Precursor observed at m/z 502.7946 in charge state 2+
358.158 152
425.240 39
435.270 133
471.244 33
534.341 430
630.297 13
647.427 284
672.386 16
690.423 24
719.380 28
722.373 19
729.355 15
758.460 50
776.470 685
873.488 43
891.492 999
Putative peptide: IDEIVIFR
Probability correct: 0.99
Lower-ranked matches: none found
Theoretical neutral mass: 1003.5702 Da
Mass error: +4.4 ppm
Matched intensity: 95%
Bond coverage: 5 of 7
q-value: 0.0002
Measured neutral mass: 1003.575 Da
Order not shown by the fragments: I6-R8
Explained peaks:
b3 358.158
y3 435.270
b4 471.244
y4 534.341
y5 647.427
y6-H2O 758.460
y6 776.470
y7-H2O 873.488
y7 891.492

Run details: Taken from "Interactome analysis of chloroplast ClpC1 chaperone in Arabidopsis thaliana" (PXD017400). The sample was sourced from Arabidopsis thaliana. Sample details: material: rosette leaf, StrepTactin affinity eluate. The proteins had been digested by trypsin. The measurements were made on Q Exactive.